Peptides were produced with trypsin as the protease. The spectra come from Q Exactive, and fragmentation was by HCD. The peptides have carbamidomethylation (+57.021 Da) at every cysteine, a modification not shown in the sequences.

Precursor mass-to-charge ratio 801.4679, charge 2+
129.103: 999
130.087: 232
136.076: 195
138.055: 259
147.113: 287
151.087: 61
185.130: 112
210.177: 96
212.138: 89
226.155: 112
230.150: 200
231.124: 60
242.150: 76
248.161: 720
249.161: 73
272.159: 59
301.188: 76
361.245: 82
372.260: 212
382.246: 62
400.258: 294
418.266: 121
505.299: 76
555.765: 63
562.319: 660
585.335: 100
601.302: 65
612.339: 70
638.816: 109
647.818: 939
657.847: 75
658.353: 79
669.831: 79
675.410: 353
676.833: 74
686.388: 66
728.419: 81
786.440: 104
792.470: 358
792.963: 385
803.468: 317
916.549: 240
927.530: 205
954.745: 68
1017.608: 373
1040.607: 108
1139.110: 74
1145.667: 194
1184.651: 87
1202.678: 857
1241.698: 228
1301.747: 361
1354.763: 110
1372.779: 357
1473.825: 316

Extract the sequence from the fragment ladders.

The precursor has m/z 801.4679 and charge 2+, which gives a neutral mass of 1600.921 Da.

y ladder (C-terminus first), start = water + proton (19.018):
y1 147.113: +128.095 = K
y2 248.161: +101.048 = T
y3 361.245: +113.084 = L/I
y4 418.266: +57.021 = G
y5 505.299: +87.033 = S
y6 562.319: +57.020 = G
y7 675.410: +113.091 = L/I
y8 803.468: +128.058 = Q
y9 916.549: +113.081 = L/I
y10 1017.608: +101.059 = T
y11 1145.667: +128.059 = Q
y12 1202.678: +57.011 = G
y13 1301.747: +99.069 = V
y14 1372.779: +71.032 = A
y15 1473.825: +101.046 = T
What is left from the last y ion to MH+: 128.10 = K

For the b series, read from the N-terminus and start from a proton (1.007):
b2 230.150: +229.143 = tentatively K + T, order unknown
b3 301.188: +71.038 = A
b4 400.258: +99.070 = V
b6 585.335: +185.077 = tentatively A + N, or G + Q, order unknown
b7 686.388: +101.053 = T
b9 927.530: +241.142 = tentatively L/I + Q, order unknown
b10 1040.607: +113.077 = L/I
b12 1184.651: +144.044 = tentatively G + S, order unknown
b14 1354.763: +170.112 = tentatively A + V, or G + L/I, order unknown
Subtract the last b ion from the whole peptide (MH+, less water): 229.15 = tentatively K + T, order unknown

Peptide: KTAVGQTIQIGSGITK | calculated mass: 1600.915 Da. The mass differences alone cannot distinguish L from I.

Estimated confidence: near certain
Fragment assignments: {"y1": 147.11, "y2": 248.16, "y3": 361.25, "y4": 418.27, "y5": 505.30, "y6": 562.32, "y7": 675.41, "y8": 803.47, "y9": 916.55, "y10": 1017.61, "y11": 1145.67, "y12": 1202.68, "y13": 1301.75, "y14": 1372.78, "y15": 1473.83, "b2": 230.15, "b3": 301.19, "b4": 400.26, "b6": 585.34, "b7": 686.39, "b9": 927.53, "b10": 1040.61, "b12": 1184.65, "b13": 1241.70, "b14": 1354.76, "b15++": 728.42, "y1-H2O": 129.10, "y1-NH3": 130.09, "y8-NH3": 786.44, "b2-H2O": 212.14, "b4-H2O": 382.25, "b13-H2O++": 612.34, "a4": 372.26, "precursor-H2O++": 792.47, "precursor-NH3++": 792.96, "internal-IQ": 242.15, "internal-TAV": 272.16}